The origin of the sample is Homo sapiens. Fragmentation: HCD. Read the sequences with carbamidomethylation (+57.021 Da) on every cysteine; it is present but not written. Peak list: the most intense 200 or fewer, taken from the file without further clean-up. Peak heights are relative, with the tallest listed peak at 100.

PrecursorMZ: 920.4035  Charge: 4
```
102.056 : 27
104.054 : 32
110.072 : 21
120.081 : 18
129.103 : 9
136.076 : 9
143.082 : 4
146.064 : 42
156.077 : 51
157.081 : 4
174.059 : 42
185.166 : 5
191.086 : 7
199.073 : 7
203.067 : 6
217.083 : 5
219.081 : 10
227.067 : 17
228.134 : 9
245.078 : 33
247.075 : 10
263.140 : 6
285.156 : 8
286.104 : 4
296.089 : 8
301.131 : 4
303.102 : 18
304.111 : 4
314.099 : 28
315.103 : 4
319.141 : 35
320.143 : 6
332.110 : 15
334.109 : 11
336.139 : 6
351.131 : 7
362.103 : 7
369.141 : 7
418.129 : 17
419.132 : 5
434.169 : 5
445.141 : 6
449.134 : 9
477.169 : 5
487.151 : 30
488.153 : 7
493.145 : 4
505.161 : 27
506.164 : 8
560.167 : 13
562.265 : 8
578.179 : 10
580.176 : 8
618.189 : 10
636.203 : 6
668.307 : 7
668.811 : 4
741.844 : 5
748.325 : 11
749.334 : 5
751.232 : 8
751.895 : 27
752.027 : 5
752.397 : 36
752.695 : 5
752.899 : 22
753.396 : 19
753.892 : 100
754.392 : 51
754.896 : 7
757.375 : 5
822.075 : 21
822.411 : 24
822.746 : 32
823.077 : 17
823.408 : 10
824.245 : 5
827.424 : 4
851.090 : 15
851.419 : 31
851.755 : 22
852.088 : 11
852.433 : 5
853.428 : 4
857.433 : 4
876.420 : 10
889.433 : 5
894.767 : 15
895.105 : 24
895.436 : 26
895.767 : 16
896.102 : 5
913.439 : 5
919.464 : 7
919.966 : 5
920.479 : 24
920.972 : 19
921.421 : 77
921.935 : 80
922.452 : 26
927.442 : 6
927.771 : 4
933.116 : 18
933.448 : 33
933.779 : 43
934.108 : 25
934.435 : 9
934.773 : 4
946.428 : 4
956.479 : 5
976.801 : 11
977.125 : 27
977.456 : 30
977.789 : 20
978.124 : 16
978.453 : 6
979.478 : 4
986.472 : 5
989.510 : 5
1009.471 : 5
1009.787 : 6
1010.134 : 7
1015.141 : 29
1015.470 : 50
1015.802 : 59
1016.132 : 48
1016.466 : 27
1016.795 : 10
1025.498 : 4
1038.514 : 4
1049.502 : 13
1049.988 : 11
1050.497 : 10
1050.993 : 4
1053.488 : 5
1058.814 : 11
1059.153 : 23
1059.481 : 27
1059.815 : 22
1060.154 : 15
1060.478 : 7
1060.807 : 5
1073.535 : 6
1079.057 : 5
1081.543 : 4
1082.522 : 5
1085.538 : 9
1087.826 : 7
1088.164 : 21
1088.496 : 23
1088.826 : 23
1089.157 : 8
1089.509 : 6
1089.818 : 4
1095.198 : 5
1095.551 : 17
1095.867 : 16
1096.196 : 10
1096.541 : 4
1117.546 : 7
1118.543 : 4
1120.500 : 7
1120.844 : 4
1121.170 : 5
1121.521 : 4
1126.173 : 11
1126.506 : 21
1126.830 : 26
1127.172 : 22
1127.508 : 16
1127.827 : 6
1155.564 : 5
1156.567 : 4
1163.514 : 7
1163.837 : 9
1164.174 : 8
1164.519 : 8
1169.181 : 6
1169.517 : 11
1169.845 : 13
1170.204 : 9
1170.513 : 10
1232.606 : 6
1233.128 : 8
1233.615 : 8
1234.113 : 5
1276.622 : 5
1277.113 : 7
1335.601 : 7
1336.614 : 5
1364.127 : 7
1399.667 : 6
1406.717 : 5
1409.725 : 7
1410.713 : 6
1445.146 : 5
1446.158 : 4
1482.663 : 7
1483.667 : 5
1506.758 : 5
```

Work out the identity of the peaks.
mz,ion
156.08,y1
319.14,y2
434.17,y3
562.27,y4
748.33,y6
876.42,y7
989.51,y8
1335.60,y11
668.31,y11(2+)
1482.66,y12
741.84,y12(2+)
1049.50,y17(2+)
752.03,y18(3+)
1232.61,y20(2+)
822.08,y20(3+)
851.09,y21(3+)
894.77,y22(3+)
933.12,y23(3+)
976.80,y24(3+)
1015.14,y25(3+)
1058.81,y26(3+)
1087.83,y27(3+)
1126.17,y28(3+)
1169.18,y29(3+)
174.06,b1
303.10,b2
418.13,b3
505.16,b4
636.20,b5
751.23,b6
301.13,y2-18
487.15,b4-18
618.19,b5-18
146.06,a1
477.17,a4
191.09,int. SM-28
203.07,int. DS
217.08,int. ED-28
219.08,int. SM
227.07,int. ED-18
245.08,int. ED
247.08,int. MD
314.10,int. EDS-18
332.11,int. EDS
334.11,int. DSM
362.10,int. DMD
449.13,int. DSMD
493.15,int. MDMD
102.06,immonium E
104.05,immonium M
110.07,immonium H
120.08,immonium F
136.08,immonium Y
157.08,y1 iso1
315.10,int. EDS-18 iso1
320.14,y2 iso1
419.13,b3 iso1
488.15,b4-18 iso1
506.16,b4 iso1
668.81,y11(2+) iso1
749.33,y6 iso1
822.41,y20(3+) iso1
822.75,y20(3+) iso2
823.08,y20(3+) iso3
851.42,y21(3+) iso1
851.76,y21(3+) iso2
852.09,y21(3+) iso3
895.11,y22(3+) iso1
895.44,y22(3+) iso2
895.77,y22(3+) iso3
933.45,y23(3+) iso1
933.78,y23(3+) iso2
934.11,y23(3+) iso3
1015.47,y25(3+) iso1
1015.80,y25(3+) iso2
1016.13,y25(3+) iso3
1059.15,y26(3+) iso1
1059.48,y26(3+) iso2
1059.82,y26(3+) iso3
1088.16,y27(3+) iso1
1088.50,y27(3+) iso2
1088.83,y27(3+) iso3
1126.51,y28(3+) iso1
1169.52,y29(3+) iso1
1169.85,y29(3+) iso2
1336.61,y11 iso1
1483.67,y12 iso1

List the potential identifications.
[Acetyl]-MEDSMDMDMSPLRPQNYLFGCELKADKDYH
ID confidence: 99%
Not ruled out: n/a

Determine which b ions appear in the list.
b1, b2, b3, b4, b5 and b6.

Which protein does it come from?
Nucleophosmin (NPM1, P06748), residues 1 to 30.